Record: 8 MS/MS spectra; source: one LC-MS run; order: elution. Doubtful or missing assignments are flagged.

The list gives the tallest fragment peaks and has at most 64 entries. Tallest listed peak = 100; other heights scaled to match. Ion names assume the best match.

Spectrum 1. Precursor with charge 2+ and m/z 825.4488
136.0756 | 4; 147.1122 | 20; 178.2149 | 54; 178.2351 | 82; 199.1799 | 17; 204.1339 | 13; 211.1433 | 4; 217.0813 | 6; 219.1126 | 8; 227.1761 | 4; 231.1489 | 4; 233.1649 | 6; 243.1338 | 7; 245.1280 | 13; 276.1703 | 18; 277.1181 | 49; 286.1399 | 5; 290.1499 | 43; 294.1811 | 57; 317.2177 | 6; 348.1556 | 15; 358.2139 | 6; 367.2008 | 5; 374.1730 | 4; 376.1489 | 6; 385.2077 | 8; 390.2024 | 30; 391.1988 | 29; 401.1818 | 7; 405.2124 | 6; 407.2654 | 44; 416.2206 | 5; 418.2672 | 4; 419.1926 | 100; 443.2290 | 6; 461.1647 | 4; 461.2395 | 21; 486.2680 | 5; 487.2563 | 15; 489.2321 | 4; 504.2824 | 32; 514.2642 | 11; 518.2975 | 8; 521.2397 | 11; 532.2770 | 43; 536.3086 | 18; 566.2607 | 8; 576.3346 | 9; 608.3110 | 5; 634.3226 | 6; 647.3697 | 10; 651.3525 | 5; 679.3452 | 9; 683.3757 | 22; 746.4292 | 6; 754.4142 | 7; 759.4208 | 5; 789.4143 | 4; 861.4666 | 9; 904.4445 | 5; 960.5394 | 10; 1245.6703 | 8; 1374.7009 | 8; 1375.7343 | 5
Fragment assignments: y(1) +K at 147.11 | y(2) +G at 204.13 | y(3) +I at 317.22 | y(4) +T at 418.27 | y(6) +GT at 576.33 | y(7) +A at 647.37 | y(8) +V at 746.43 | y(9) +D at 861.47 | y(10) +V at 960.54 | y(13) +GDL at 1245.67 | y(14) +E at 1374.70 | b(2) +FK at 276.17 | b(3) +E at 405.21 | b(7) at 789.41 | b(8) +D at 904.44 | y(14)-NH3^2 at 679.35
Likeliest peptide: FKEGDLVDVAGTTIGK (confidence 0.90)
Observed mass: 1648.883 Da

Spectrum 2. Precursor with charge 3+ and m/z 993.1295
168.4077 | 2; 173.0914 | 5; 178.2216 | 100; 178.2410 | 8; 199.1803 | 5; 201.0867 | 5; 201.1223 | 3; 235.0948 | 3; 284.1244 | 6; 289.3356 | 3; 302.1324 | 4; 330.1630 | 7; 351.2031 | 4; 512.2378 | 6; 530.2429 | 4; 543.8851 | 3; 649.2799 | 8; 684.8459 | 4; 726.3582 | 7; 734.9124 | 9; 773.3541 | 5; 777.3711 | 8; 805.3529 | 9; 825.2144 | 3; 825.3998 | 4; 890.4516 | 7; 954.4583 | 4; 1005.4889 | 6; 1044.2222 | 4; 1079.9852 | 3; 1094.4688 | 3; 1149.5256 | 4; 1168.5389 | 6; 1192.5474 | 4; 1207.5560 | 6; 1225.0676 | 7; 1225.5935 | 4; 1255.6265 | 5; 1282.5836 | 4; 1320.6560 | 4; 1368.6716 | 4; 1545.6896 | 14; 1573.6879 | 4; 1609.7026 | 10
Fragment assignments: y(5) at 649.28 | y(6) +K at 777.37 | y(7) +L at 890.45 | y(8) +D at 1005.49 | y(10) +SD at 1207.56 | y(14) at 1609.70 | y(14)^2 at 805.35 | b(2) +EA at 201.09 | b(3) +T at 302.13 | b(5) +LD at 530.24 | b(12) at 1368.67 | b(12)^2 at 684.85 | y(14)-CH4SO^2 at 773.35 | b(3)-H2O at 284.12 | b(5)-H2O at 512.24 | a(2) at 173.09 | int(TLD) at 330.16
Likeliest peptide: EATLDILTTHC[Carbamidomethyl]IPSAM[Oxidation]SDDLKTEERN[Deamidated] (confidence 0.80)
Observed mass: 2976.367 Da

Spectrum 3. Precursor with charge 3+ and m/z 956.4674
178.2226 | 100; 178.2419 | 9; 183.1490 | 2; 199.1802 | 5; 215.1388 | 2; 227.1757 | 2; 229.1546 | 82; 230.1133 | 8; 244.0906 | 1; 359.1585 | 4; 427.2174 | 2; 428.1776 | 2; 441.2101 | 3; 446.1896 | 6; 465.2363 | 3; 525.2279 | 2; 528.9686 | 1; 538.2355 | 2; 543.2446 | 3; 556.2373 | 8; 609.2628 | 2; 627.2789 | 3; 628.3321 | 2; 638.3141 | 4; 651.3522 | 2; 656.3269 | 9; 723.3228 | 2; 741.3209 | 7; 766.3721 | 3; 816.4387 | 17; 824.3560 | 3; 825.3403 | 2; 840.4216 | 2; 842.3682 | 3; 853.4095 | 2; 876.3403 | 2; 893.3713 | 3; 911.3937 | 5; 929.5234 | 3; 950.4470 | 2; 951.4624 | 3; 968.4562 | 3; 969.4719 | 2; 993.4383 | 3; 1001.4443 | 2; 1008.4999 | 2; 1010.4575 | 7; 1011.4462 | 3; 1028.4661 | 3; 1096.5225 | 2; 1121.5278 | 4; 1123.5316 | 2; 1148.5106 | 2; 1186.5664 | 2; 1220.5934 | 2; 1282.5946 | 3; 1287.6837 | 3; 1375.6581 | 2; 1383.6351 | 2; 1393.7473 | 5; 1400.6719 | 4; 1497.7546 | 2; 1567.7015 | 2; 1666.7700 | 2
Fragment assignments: b(2) +TQ at 230.11 | b(3) +E at 359.16 | b(4) +S at 446.19 | b(5) +P at 543.24 | b(6) +L at 656.33 | b(8) +PS at 840.42 | b(10) +GA at 968.46 | b(11) +Q at 1096.52 | b(13) +DA at 1282.59 | b(4)-H2O at 428.18 | b(5)-H2O at 525.23 | b(6)-H2O at 638.31 | b(10)-H2O at 950.45 | b(16)-NH3 at 1567.70 | b(17)-NH3 at 1666.77 | a(6) at 628.33
Likeliest peptide: TQESPLPSGAQDANTSVPLDDVKHSDR selected as M+3 (confidence 0.85)
Observed mass: 2866.380 Da (M+3 peak)

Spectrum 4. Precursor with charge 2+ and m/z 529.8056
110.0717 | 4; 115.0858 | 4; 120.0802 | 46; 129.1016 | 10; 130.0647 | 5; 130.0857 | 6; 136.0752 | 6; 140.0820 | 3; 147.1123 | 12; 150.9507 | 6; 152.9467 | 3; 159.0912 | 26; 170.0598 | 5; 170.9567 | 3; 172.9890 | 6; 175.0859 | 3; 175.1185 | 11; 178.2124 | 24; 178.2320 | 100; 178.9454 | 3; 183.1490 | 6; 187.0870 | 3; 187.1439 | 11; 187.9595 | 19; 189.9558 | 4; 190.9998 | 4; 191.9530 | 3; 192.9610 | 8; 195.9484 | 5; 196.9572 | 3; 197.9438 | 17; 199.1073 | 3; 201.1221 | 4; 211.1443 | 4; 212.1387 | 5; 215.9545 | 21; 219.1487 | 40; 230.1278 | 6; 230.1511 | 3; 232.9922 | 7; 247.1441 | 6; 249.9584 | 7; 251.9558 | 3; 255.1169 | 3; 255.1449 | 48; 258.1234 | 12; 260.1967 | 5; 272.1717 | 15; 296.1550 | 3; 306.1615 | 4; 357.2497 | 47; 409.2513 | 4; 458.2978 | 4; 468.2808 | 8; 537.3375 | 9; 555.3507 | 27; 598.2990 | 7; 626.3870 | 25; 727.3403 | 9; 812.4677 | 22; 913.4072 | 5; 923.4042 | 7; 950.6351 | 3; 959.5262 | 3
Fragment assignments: y(1) +K at 147.11 | y(2) +L at 260.20 | y(3) +P at 357.25 | y(4) +T at 458.30 | y(5) +P at 555.35 | y(6) +A at 626.39 | y(7) +W at 812.47 | y(8) +F at 959.53 | b(2) +VF at 247.14 | y(1)-H2O at 129.10 | y(1)-NH3 at 130.09 | y(5)-H2O at 537.34 | a(2) at 219.15 | immonium F at 120.08 | immonium W at 159.09
Likeliest peptide: VFWAPTPLK (confidence 0.99)
Observed mass: 1057.597 Da

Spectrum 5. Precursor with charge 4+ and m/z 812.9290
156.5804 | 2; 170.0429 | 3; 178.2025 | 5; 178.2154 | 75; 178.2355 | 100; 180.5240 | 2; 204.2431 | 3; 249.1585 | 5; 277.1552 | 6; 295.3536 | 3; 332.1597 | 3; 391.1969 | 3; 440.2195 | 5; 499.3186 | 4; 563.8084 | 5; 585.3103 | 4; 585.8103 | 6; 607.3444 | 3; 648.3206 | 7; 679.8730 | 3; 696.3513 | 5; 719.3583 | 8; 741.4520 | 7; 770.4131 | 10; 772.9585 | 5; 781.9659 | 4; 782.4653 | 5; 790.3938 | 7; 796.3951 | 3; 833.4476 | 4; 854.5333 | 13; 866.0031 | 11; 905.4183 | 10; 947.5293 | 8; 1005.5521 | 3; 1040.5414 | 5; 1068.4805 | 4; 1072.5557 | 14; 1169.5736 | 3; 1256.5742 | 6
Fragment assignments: y(6) at 648.32 | y(7) +A at 719.36 | y(8) +A at 790.39 | y(9) +D at 905.42 | y(10) +Y at 1068.48 | y(12) +ST at 1256.57 | b(5) at 499.32 | b(7) +LE at 741.45 | b(8) +L at 854.53 | b(15)^2 at 781.97 | b(17)^2 +PA at 866.00 | b(18)^2 +Y at 947.53 | b(15)-H2O^2 at 772.96 | int(PAY) at 332.16 | b(15)^2 isotope at 782.47
Likeliest peptide: KSGLLLELPSKPTPTPAYVSTYDAAGDEVTK (confidence 0.90)
Observed mass: 3247.687 Da

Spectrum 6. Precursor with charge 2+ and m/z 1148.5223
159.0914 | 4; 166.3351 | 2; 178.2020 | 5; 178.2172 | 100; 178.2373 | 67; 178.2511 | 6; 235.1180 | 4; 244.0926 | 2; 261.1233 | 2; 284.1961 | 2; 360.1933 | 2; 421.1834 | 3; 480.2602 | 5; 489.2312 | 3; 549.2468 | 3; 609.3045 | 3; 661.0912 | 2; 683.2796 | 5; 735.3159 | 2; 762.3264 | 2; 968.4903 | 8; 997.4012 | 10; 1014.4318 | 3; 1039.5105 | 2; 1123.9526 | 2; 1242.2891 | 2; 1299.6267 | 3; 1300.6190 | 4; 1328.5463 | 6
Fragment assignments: y(3) +WFK at 480.26 | y(4) +E at 609.30 | y(7) +PYV at 968.49 | y(8) +A at 1039.51 | y(10) +PY at 1299.63 | b(2) +[Carbamidomethyl]-GE at 244.09 | b(5) +APH at 549.25 | b(7) +AD at 735.32 | b(9) +FD at 997.40 | b(12) +PYA at 1328.55 | immonium W at 159.09 | y(10) isotope at 1300.62
Likeliest peptide: [Carbamidomethyl]-GEAPHADFDPYAPYVEWFK (confidence 0.30)
Observed mass: 2295.030 Da

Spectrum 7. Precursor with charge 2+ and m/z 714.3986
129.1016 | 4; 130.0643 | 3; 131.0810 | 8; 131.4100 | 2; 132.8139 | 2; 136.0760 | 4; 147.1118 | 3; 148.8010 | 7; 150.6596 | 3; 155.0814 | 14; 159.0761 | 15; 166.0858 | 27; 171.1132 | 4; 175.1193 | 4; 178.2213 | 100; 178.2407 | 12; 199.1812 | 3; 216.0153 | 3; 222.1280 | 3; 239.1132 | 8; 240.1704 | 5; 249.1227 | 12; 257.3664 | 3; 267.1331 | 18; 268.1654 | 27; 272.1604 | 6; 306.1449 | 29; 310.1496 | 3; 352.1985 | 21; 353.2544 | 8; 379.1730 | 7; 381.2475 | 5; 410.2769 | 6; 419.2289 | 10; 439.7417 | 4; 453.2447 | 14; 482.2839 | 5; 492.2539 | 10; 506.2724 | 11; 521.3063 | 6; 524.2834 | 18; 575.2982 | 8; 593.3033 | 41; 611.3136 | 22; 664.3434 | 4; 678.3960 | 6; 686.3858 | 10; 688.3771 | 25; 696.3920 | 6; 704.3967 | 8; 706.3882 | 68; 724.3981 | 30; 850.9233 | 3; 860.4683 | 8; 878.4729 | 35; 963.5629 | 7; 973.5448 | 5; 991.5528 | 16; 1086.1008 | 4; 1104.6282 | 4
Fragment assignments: y(1) +F at 166.09 | y(2) +T at 267.13 | y(7) at 704.40 | b(3) +TLH at 352.20 | b(4) +T at 453.24 | b(5) +A at 524.28 | b(6) +S at 611.31 | b(7) +I at 724.40 | b(9) +PG at 878.47 | b(9)^2 at 439.74 | b(10) +L at 991.55 | y(2)-H2O at 249.12 | y(3)-H2O at 306.14 | y(4)-H2O at 419.23 | y(7)-H2O at 686.39 | b(5)-H2O at 506.27 | b(6)-H2O at 593.30 | b(7)-H2O at 706.39 | b(9)-H2O at 860.47 | b(10)-H2O at 973.54 | a(10) at 963.56 | int(AS-CO) at 131.08 | int(PG) at 155.08 | int(AS) at 159.08 | int(GL) at 171.11 | int(HT) at 239.11 | int(IPG) at 268.17 | int(ASI) at 272.16 | int(HTA) at 310.15 | int(IPGL) at 381.25
Likeliest peptide: TLHTASIPGLLGTF (confidence 0.99)
Observed mass: 1426.783 Da

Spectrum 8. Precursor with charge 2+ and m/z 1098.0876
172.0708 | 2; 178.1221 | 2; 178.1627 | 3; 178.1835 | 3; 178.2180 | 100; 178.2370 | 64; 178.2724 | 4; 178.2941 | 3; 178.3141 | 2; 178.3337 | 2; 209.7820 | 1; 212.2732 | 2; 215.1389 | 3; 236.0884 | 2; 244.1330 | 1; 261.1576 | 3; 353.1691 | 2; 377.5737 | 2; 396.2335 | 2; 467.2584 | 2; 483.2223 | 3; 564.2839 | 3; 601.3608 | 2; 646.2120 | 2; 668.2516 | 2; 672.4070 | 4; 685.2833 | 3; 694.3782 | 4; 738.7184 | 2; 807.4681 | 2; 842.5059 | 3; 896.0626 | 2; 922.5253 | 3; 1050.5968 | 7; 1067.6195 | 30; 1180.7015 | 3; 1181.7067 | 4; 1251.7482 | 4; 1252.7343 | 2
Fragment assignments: y(2) +NK at 261.16 | y(5) +NLL at 601.36 | y(6) +A at 672.41 | y(8) +GL at 842.51 | y(10) +PQ at 1067.62 | y(11) +L at 1180.70 | y(12) +A at 1251.75 | y(2)-NH3 at 244.13 | y(10)-NH3 at 1050.60 | b(5)-H2O at 483.22 | b(7)-H2O at 685.28 | a(2) at 215.14 | int(PQGLA) at 467.26 | y(11) isotope at 1181.71
Likeliest peptide: EIGNSSDLQALPQGLANLLNK (confidence 0.90)
Observed mass: 2194.161 Da

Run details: The sample material stems from Arabidopsis thaliana. Sample conditions: strain: Col-0; method: IP-MS, 140 min gradient, Orbitrap. Protease used: trypsin. MS2 fragmentation method: HCD.